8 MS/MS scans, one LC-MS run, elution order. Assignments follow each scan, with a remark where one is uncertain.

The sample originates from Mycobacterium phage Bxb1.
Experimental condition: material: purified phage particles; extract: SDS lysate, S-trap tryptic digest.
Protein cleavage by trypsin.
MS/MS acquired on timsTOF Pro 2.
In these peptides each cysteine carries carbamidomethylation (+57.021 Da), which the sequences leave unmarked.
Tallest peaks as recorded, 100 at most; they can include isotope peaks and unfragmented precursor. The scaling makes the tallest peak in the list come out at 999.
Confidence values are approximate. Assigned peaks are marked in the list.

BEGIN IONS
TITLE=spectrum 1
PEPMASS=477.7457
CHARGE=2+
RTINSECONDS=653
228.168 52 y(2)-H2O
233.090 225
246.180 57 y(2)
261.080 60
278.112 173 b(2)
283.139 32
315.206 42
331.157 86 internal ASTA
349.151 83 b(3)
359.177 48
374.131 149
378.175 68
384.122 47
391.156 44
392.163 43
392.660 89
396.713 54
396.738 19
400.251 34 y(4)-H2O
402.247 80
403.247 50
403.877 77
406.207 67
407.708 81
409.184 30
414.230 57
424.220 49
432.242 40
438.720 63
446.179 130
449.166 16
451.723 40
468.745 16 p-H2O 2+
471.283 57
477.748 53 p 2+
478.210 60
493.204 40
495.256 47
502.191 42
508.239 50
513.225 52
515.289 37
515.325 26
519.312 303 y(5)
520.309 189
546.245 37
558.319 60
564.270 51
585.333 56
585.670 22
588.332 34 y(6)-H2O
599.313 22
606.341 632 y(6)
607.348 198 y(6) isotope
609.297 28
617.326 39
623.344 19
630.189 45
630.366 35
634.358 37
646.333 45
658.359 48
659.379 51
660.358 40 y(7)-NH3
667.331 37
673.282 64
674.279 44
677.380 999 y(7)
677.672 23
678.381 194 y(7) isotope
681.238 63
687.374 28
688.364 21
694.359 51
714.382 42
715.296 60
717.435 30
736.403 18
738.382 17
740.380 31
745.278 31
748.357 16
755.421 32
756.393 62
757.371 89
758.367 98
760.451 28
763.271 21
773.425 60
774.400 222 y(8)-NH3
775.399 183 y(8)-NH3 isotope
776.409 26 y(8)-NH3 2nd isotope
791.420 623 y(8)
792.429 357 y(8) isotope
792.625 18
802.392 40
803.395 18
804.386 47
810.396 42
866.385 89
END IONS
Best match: YNASTATVK - almost certain
Formula: C41H67N11O15 | Share of listed intensity explained: 51% | Organism: Mycobacterium phage | Neutral mass: 953.477 Da

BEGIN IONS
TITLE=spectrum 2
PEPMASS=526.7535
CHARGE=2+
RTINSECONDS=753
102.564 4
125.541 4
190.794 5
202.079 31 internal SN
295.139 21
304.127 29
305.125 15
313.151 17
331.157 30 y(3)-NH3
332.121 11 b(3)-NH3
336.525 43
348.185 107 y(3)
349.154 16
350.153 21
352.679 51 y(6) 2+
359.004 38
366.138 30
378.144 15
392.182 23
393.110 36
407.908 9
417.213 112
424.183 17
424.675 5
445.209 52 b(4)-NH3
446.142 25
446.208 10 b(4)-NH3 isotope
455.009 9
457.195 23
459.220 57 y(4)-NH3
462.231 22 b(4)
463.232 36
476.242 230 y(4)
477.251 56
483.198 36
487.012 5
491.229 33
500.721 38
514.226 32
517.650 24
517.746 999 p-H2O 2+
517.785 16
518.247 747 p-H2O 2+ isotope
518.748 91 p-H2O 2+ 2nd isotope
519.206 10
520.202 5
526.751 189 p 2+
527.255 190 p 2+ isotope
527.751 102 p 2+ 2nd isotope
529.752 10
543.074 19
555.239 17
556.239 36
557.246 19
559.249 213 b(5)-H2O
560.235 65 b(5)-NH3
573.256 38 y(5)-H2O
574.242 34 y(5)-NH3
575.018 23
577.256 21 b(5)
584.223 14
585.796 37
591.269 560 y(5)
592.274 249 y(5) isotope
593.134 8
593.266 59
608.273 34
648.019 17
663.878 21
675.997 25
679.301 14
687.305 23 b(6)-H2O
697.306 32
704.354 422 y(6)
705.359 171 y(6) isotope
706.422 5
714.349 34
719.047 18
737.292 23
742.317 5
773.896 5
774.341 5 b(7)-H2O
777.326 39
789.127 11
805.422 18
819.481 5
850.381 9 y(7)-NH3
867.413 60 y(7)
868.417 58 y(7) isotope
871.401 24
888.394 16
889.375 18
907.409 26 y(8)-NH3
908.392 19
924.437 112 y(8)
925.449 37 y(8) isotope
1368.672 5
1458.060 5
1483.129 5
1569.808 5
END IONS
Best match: QGYLDQSNK - almost certain
Formula: C44H69N13O17 | Share of listed intensity explained: 78% | Organism: Mycobacterium phage | Neutral mass: 1051.492 Da

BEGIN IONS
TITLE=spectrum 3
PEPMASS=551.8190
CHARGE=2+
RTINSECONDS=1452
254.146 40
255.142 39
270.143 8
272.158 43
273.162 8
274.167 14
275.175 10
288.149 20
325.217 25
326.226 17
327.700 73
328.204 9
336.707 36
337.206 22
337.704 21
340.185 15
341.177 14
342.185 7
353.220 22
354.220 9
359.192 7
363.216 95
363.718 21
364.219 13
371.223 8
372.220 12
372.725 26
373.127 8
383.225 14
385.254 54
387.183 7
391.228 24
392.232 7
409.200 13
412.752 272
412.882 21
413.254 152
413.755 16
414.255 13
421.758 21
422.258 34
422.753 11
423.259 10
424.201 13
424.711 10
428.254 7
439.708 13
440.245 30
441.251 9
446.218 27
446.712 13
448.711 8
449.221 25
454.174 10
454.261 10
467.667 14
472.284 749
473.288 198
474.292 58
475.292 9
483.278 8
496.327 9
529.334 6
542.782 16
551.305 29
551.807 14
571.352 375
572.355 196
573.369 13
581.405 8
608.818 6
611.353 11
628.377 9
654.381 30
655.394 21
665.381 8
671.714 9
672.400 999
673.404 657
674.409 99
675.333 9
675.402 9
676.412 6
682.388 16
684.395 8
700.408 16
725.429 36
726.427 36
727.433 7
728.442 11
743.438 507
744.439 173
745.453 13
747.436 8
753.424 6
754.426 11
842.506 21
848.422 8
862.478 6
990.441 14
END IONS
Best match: unknown
Neutral mass: 1101.623 Da

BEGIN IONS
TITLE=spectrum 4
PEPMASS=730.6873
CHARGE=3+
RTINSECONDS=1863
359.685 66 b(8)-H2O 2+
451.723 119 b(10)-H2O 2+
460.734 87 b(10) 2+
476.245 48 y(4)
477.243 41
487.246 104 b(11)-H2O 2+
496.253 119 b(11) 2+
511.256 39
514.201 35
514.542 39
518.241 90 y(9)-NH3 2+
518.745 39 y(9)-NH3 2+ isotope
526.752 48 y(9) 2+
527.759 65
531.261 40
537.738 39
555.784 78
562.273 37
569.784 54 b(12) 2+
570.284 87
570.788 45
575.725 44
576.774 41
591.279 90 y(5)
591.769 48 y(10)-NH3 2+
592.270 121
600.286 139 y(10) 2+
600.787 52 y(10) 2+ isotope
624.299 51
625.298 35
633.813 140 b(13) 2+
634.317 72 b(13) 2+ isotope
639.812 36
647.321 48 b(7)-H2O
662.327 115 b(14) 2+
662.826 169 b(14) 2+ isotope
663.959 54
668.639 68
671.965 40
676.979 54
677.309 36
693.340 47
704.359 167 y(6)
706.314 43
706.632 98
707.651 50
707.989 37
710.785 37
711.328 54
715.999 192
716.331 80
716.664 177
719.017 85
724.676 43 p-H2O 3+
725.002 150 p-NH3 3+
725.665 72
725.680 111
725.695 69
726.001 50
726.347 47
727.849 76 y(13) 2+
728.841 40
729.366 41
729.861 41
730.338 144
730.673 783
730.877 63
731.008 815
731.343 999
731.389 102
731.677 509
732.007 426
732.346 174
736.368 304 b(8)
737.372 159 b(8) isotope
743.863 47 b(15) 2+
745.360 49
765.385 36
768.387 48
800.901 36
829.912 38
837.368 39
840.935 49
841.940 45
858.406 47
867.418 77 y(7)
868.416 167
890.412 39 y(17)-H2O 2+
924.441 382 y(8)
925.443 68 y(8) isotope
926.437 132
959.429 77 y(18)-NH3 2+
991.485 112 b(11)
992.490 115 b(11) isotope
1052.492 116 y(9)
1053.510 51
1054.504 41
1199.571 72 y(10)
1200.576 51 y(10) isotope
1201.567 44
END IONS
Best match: AALHGTNAPSAFQGYLDQSNK - highly likely
Formula: C95H144N28O32 | Share of listed intensity explained: 34% | Organism: Mycobacterium phage | Neutral mass: 2189.040 Da

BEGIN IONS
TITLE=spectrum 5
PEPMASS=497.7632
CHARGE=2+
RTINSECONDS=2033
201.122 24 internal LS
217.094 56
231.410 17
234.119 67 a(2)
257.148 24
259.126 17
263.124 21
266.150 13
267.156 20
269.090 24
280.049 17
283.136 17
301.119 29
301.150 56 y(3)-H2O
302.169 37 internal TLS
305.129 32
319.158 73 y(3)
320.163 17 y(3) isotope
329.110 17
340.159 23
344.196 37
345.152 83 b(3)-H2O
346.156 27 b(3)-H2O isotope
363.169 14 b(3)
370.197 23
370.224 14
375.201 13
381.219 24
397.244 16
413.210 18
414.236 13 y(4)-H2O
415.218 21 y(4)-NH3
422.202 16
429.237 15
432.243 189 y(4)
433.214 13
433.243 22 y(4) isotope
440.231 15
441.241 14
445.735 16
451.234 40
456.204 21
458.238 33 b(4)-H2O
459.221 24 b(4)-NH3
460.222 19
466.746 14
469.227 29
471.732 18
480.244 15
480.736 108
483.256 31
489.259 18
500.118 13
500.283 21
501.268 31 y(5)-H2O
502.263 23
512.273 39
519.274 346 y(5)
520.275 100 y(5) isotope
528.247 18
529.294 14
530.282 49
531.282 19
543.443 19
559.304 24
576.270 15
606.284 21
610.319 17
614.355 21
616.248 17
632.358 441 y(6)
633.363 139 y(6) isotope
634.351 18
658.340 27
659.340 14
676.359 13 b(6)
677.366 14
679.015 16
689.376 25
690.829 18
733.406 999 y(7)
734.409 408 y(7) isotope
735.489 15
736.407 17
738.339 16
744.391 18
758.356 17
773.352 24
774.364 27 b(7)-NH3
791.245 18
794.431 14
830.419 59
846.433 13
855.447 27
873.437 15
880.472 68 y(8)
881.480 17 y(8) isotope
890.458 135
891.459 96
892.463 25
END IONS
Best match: NFTLSLDGK - almost certain
Formula: C44H71N11O15 | Share of listed intensity explained: 64% | Organism: Mycobacterium phage | Neutral mass: 993.512 Da

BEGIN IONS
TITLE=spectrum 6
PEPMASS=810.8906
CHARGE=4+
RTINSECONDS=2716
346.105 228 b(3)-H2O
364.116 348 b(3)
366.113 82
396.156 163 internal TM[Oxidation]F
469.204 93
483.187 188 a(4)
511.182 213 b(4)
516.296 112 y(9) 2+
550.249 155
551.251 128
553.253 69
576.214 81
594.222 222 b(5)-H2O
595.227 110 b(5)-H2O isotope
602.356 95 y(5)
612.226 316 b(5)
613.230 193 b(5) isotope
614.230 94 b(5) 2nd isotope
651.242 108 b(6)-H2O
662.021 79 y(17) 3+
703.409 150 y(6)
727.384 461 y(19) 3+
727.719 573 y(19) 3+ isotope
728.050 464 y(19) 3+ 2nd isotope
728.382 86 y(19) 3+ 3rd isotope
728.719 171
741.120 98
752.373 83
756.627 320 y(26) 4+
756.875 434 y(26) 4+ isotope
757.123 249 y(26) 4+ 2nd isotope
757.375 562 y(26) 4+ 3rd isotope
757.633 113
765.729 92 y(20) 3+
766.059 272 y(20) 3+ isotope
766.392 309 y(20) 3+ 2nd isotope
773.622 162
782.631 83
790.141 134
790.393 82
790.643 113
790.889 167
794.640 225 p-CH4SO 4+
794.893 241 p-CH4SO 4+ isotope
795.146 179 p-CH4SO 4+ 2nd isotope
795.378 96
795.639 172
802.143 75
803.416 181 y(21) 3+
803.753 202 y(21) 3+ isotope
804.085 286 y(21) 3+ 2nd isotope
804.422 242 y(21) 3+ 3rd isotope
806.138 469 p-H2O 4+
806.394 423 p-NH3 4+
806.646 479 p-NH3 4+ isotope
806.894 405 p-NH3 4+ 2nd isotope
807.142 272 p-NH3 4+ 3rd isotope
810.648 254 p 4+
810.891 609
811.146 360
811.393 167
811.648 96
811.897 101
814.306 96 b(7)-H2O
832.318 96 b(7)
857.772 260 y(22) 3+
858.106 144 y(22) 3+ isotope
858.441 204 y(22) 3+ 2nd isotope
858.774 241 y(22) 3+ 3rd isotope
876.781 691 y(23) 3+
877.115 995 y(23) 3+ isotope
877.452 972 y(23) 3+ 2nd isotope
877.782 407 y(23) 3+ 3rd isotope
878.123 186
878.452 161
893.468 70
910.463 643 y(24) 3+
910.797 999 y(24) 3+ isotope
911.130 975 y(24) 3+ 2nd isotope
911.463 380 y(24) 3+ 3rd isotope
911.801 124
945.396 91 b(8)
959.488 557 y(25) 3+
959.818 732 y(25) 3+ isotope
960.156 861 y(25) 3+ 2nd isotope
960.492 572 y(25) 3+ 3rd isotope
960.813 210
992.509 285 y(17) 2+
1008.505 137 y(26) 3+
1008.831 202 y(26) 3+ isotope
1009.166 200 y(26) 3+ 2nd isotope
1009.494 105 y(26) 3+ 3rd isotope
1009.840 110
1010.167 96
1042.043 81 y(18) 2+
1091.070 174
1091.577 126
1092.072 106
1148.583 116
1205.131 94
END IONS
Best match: DTM[Oxidation]FTGYLDPVQAKDYFAEAEKTSIVQR as its M+1 isotope - more likely than not; else DTM[Oxidation]FTGYLDPVQ[Deamidated]AKDYFAEAEKTSIVQR - less likely
Deamidation and a 13C precursor both add about 1 Da.
Organism: Mycobacterium phage | Neutral mass: 3239.533 Da (M+1 peak)

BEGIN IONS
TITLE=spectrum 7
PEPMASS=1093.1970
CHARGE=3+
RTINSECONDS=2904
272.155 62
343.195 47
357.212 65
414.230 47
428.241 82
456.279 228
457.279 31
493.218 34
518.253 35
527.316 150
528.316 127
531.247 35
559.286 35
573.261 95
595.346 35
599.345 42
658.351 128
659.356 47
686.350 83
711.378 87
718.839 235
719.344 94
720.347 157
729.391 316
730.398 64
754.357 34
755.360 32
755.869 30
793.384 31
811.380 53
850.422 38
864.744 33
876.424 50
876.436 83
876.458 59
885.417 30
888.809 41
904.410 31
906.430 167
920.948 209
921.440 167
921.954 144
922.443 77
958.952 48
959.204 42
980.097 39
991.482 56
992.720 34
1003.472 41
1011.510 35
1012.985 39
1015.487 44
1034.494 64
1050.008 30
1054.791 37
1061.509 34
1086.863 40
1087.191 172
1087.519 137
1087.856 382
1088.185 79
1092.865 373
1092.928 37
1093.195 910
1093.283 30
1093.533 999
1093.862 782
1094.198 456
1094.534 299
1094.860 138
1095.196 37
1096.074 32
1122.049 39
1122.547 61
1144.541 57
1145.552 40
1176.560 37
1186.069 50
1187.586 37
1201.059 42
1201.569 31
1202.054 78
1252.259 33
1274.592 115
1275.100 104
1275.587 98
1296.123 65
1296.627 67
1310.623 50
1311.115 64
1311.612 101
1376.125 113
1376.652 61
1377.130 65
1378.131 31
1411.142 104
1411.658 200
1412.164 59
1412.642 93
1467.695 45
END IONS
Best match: unassigned
Neutral mass: 3276.569 Da

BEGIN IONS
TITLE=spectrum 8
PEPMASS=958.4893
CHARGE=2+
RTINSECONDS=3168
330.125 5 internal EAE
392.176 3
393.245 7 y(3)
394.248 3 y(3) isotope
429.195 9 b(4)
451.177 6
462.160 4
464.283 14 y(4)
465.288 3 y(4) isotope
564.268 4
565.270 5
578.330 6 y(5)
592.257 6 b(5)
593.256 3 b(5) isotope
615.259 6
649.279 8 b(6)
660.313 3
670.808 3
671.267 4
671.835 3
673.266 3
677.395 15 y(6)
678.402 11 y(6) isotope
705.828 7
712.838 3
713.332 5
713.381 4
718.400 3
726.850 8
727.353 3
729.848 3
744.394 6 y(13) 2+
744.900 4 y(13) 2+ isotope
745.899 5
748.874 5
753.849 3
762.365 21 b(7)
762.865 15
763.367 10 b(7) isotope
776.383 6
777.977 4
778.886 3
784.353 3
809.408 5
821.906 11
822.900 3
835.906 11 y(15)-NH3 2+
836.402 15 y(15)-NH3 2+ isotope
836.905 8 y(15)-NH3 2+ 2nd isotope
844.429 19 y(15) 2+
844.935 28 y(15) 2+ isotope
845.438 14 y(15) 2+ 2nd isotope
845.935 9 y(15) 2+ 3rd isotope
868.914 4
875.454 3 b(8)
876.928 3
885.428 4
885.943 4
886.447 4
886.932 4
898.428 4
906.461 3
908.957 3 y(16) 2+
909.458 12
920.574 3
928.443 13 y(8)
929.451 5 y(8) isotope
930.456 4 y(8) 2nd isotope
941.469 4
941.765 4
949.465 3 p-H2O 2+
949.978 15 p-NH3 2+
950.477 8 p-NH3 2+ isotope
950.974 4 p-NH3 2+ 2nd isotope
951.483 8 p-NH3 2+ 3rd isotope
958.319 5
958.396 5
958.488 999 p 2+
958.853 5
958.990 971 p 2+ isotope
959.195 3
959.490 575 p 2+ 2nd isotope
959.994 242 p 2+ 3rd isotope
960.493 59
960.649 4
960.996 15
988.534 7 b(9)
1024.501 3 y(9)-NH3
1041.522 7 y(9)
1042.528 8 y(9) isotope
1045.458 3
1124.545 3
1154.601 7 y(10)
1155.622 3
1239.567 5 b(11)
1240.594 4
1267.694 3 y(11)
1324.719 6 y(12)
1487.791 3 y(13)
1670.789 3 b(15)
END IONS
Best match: VEAEYGLLINDVNAFVK plus a sodium ion in place of a proton (+21.982 Da), site not determined - highly likely
Organism: Mycobacterium phage | Neutral mass: 1914.964 Da